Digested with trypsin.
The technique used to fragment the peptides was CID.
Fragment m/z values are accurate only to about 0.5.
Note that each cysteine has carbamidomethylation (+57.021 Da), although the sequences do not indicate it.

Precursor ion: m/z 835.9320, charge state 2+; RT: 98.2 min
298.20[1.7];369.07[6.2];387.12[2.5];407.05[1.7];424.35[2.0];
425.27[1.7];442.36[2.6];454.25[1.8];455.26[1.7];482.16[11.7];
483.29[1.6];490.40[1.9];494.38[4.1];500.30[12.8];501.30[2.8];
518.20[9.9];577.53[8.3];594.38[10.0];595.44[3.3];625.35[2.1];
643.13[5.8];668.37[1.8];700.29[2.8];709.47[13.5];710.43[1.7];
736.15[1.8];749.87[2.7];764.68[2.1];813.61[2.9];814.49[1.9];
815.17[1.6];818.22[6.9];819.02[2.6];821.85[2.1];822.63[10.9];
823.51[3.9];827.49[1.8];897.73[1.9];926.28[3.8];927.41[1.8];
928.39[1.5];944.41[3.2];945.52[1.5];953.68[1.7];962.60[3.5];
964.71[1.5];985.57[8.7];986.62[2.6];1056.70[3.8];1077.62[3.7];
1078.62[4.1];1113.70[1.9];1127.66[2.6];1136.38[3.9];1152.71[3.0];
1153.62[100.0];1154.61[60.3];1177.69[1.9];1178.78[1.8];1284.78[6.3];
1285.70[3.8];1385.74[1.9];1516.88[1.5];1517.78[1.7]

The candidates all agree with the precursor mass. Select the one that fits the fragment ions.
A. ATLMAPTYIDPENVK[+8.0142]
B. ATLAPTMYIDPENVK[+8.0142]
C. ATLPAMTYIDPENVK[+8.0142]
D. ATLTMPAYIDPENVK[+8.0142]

D.

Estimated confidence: 99%
Peak annotations:
ion	m/z
y(5)	594.38
y(6)	709.47
y(7)	822.63
y(8)	985.57
y(9)	1056.70
y(10)	1153.62
y(10)++	577.53
y(11)	1284.78
y(11)++	643.13
b(5)	518.20
b(9)	962.60
b(10)	1077.62
b(5)-H2O	500.30
y(5) isotope	595.44
y(6) isotope	710.43
y(7) isotope	823.51
y(8) isotope	986.62
y(10) isotope	1154.61